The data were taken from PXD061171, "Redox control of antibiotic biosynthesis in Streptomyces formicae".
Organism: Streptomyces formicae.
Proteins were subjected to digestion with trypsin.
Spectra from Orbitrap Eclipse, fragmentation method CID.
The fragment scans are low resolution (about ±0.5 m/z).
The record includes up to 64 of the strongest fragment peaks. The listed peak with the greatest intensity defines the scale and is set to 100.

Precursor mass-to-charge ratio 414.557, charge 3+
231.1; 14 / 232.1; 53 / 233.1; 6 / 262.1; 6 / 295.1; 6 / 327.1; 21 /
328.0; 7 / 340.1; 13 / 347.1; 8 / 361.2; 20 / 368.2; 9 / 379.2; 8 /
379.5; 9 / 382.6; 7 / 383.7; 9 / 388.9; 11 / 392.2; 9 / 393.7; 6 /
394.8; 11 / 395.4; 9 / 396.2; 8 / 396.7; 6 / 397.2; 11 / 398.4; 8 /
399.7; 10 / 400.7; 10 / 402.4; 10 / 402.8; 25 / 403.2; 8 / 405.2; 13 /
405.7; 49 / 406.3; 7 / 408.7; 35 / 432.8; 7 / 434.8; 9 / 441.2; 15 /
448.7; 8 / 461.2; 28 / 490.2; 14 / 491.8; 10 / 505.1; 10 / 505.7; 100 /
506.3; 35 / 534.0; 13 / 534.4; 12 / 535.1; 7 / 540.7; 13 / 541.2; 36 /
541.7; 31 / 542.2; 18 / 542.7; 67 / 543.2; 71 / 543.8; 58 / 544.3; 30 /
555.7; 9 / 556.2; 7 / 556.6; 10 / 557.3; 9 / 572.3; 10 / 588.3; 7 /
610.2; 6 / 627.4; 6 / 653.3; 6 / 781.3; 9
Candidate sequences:
1) [+304.2071]-RQYEEGR 0.99
Modified residues: a TMTpro tag on the N-terminus
Matched intensity: 30%
Bonds covered: 6 of 6
Source protein: Ketol-acid reductoisomerase (NADP(+)) (ilvC, A0ABY3WLM2)
Position in protein: 139-145
Taxon: Streptomyces formicae
What each peak is:
* 231.1 = b1++
* 232.1 = y2
* 327.1 = y5++
* 361.2 = y3
* 408.7 = p-H2O+++
* 441.2 = b4++
* 461.2 = b1
* 490.2 = y4
* 505.7 = b5++
* 534.4 = b6++
* 572.3 = b2-NH3
* 653.3 = y5
* 781.3 = y6